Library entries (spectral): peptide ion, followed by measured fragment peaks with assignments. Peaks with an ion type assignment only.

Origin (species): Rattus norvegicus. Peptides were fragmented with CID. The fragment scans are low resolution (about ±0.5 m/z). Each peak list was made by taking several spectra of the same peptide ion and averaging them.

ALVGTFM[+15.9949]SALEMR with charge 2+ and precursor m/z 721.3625
306.2/22 y2;
435.2/35 y3;
436.3/6 y3 isotope;
548.3/22 y4;
549.2/6 y4 isotope;
619.3/9 y5;
629.5/100 y11++;
685.9/9 y12++;
706.2/25 y6;
707.3/9 y6 isotope;
712.5/62 parent-H2O++;
853.4/22 y7;
854.4/9 y7 isotope;
876.3/7 b9-H2O;
894.3/8 b9;
989.4/13 b10-H2O;
990.4/8 b10-H2O isotope;
1000.3/27 y8;
1001.4/14 y8 isotope;
1007.4/17 b10;
1008.4/7 b10 isotope;
1101.4/14 y9;
1102.5/6 y9 isotope;
1118.6/8 b11-H2O;
1136.4/16 b11;
1137.4/8 b11 isotope;
1140.4/11 y10-H2O;
1141.4/9 y10-H2O isotope;
1158.4/45 y10;
1159.6/30 y10 isotope;
1267.4/7 b12
How sure: almost certain, 99%

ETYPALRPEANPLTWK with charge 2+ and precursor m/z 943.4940
333.3/14 y2;
434.3/14 y3;
644.4/26 y5;
645.5/10 y5 isotope;
741.4/11 y6-NH3;
746.9/40 y13++;
829.5/24 y7;
830.5/14 y7 isotope;
831.5/20 b7;
832.5/9 b7 isotope;
879.2/47 y15++;
934.7/100 parent-H2O++;
1039.5/9 b9-H2O;
1055.5/24 y9;
1056.5/13 y9 isotope;
1057.5/24 b9;
1058.5/11 b9 isotope;
1224.5/25 b11-H2O;
1242.6/46 b11;
1243.6/30 b11 isotope;
1452.7/28 b13;
1453.7/20 b13 isotope;
1492.8/9 y13;
1535.7/28 b14-H2O;
1536.7/25 b14-H2O isotope;
1553.7/26 b14;
1554.7/21 b14 isotope
How sure: almost certain, 99%

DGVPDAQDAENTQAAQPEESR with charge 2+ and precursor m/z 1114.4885
391.3/4 y3;
527.3/5 a6;
599.3/3 y5-H2O;
617.3/100 y5;
618.3/26 y5 isotope;
727.3/8 y6-H2O;
728.3/13 y6-NH3;
729.4/4 y6-NH3 isotope;
745.3/26 y6;
746.4/8 y6 isotope;
816.3/22 y7;
817.4/8 y7 isotope;
887.4/24 y8;
888.4/9 y8 isotope;
979.1/90 y18++;
1015.5/9 y9;
1016.5/4 y9 isotope;
1028.7/5 y19++;
1057.1/9 y20++;
1095.3/3 b11-NH3;
1195.6/4 b12-H2O;
1212.5/3 y11-H2O;
1230.4/12 y11;
1231.5/6 y11 isotope;
1323.5/7 b13-H2O;
1341.4/11 b13;
1342.4/6 b13 isotope;
1359.5/7 y12;
1360.5/4 y12 isotope;
1394.4/5 b14-H2O;
1395.5/5 b14-NH3;
1430.6/10 y13;
1431.6/6 y13 isotope;
1466.5/9 b15-NH3;
1467.4/4 b15-NH3 isotope;
1483.4/13 b15;
1484.5/8 b15 isotope;
1545.6/8 y14;
1546.6/5 y14 isotope;
1593.6/17 b16-H2O;
1594.5/21 b16-NH3;
1595.5/11 b16-NH3 isotope;
1611.5/48 b16;
1612.5/34 b16 isotope
How sure: almost certain, 99%